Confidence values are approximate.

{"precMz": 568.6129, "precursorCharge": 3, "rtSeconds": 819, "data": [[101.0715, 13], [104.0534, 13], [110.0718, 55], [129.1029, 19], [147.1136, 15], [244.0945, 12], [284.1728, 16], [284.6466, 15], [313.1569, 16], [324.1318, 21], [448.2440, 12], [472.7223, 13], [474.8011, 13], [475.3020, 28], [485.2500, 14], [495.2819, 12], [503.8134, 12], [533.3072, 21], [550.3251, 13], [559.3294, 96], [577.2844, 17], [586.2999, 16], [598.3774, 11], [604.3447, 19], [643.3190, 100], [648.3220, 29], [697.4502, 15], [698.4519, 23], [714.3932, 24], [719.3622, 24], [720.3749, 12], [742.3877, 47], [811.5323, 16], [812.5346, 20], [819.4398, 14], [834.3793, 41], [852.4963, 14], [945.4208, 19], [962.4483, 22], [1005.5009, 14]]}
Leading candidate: RGEAATGVQDAAEETAK [secure, 99%]
Mods: none
Elemental formula: C68H114N22O29
Backbone bonds with an ion: 10 of 16
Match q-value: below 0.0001
Measured neutral mass: 1702.817 Da
Peak annotations: 101.0715 is imm(Q), 129.1029 is y1-H2O, 147.1136 is y1, 244.0945 is internal QD, 284.6466 is b6-H2O 2+, 313.1569 is b7-H2O 2+, 448.2440 is y4, 472.7223 is y9-H2O 2+, 485.2500 is b5, 577.2844 is y5, 586.2999 is b6, 643.3190 is b7, 648.3220 is y6, 714.3932 is a8, 719.3622 is y7, 742.3877 is b8, 834.3793 is y8, 945.4208 is y9-NH3, 962.4483 is y9

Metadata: Label-free proteomics of sulfate-reducing bacteria grown on different alcohols as electron donors, with lactate as a non-alcohol control, to identify the alcohol dehydrogenases and aldehyde oxidoreductases used. Desulfofundulus kuznetsovii TPOSR was grown on methanol, ethanol, propanediols, butanol, pentanol and heptanol, with and without cobalt and vitamin B12. Desulfofundulus australicum and Solidesulfovibrio carbinolicus were grown on methanol, ethanol and lactate, in biological triplicates. Sample conditions: material: cells; genotype: wild type; treatment: electron donor: methanol; dose: 20 mM; medium: sulfate basal medium with cobalt and vitamin B12; time: mid-exponential phase. The digestion used trypsin. The fragmentation method was HCD, and the measurements were made on Orbitrap Exploris 480.